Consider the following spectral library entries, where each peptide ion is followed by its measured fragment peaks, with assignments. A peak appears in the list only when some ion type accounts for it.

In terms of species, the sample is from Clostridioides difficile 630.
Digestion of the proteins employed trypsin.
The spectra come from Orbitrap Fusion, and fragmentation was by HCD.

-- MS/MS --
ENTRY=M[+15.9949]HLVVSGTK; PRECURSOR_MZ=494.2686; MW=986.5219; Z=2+
m/z | Int. | ion
----- | ----- | -----
147.113 | 575 | y1+
221.104 | 944 | b2-CH4SO+
230.147 | 146 | y2-H2O+
248.159 | 319 | y2+
257.106 | 165 | a2+
285.101 | 562 | b2+
305.181 | 244 | y3+
334.186 | 286 | b3-CH4SO+
392.212 | 578 | y4+
398.185 | 506 | b3+
420.748 | 281 | y8++
462.268 | 178 | prec-CH4SO++
473.275 | 242 | y5-H2O+
491.283 | 561 | y5+
497.254 | 183 | b4+
590.353 | 902 | y6+
596.330 | 135 | b5+
703.438 | 999 | y7+
840.492 | 165 | y8+
Certainty: 0.99

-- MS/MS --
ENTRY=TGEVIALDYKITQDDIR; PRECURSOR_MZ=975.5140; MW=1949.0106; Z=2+
m/z | Int. | ion
----- | ----- | -----
159.077 | 160 | b2+
175.119 | 146 | y1+
185.128 | 44 | internal IA
185.166 | 69 | internal VI-CO
187.072 | 84 | internal GE
201.123 | 41 | internal EV-CO
213.160 | 64 | internal VI
229.119 | 147 | internal EV
260.126 | 59 | a3+
270.110 | 51 | b3-H2O+
286.142 | 137 | internal GEV
288.119 | 999 | b3+
288.203 | 990 | y2+
300.157 | 83 | internal ALD
359.194 | 194 | a4+
369.178 | 86 | b4-H2O+
387.188 | 535 | b4+
403.231 | 214 | y3+
458.226 | 83 | internal ITQD
463.218 | 61 | internal ALDY
472.274 | 38 | a5+
500.273 | 84 | b5+
543.311 | 69 | a6+
553.303 | 71 | b6-H2O+
571.312 | 145 | b6+
646.315 | 50 | y5+
690.368 | 66 | y11++
725.886 | 50 | y12++
747.364 | 285 | y6+
860.447 | 326 | y7+
988.542 | 254 | y8+
1151.603 | 542 | y9+
1249.623 | 46 | y10-NH3+
1266.638 | 628 | y10+
1379.727 | 461 | y11+
1450.757 | 611 | y12+
1563.832 | 221 | y13+
Certainty: 0.99

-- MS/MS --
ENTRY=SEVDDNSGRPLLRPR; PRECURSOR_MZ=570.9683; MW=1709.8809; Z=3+
m/z | Int. | ion
----- | ----- | -----
189.087 | 790 | a2+
199.074 | 55 | b2-H2O+
217.082 | 999 | b2+
376.251 | 66 | y6++
498.942 | 331 | y13+++
574.839 | 167 | y10-NH3++
583.349 | 315 | y10++
631.860 | 84 | y11-H2O++
632.355 | 150 | y11-NH3++
640.864 | 494 | y11++
689.377 | 220 | y12-H2O++
689.868 | 450 | y12-NH3++
698.376 | 790 | y12++
738.908 | 200 | y13-H2O++
739.394 | 477 | y13-NH3++
747.911 | 747 | y13++
812.433 | 84 | y14++
Certainty: 0.99